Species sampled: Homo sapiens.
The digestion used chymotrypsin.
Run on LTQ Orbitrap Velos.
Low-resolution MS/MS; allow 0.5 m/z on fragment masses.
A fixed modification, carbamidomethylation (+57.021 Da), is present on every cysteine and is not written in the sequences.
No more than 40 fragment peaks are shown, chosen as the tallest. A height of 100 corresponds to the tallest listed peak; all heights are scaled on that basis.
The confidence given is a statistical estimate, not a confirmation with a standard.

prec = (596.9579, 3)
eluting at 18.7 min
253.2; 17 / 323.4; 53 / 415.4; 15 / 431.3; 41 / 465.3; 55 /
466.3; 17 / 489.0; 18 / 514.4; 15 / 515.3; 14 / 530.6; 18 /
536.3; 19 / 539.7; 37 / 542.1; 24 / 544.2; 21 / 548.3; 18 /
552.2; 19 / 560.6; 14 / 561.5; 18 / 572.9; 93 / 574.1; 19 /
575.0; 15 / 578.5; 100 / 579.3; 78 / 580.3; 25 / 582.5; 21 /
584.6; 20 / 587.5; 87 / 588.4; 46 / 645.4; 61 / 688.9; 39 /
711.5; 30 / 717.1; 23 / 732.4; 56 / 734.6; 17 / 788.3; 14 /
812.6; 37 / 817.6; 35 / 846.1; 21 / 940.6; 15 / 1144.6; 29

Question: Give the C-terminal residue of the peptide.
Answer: F, phenylalanine.

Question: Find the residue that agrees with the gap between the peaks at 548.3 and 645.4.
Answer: That is a gap of 97.1, so it matches proline (P) (residue mass 97.1).

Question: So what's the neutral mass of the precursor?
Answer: 1787.852 Da [(m/z − 1.00728) × 3].

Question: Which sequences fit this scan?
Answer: KVEPSGITCGDPPERF - 99%

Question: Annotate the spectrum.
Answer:
m/z 323.4: y5²⁺
m/z 539.7: y9²⁺
m/z 542.1: b15³⁺
m/z 548.3: y4
m/z 572.9: b11²⁺
m/z 645.4: y5
m/z 711.5: b7
m/z 717.1: y13²⁺
m/z 734.6: b14²⁺
m/z 812.6: b15²⁺ or b8
m/z 817.6: y7
m/z 1144.6: b11

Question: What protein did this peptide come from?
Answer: Netrin-G2 (NTNG2, Q96CW9), residues 53 to 68.

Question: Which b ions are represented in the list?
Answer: b7, b11, b14 and b15.

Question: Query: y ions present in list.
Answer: y4, y5, y7, y9 and y13.

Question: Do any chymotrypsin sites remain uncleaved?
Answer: There are none.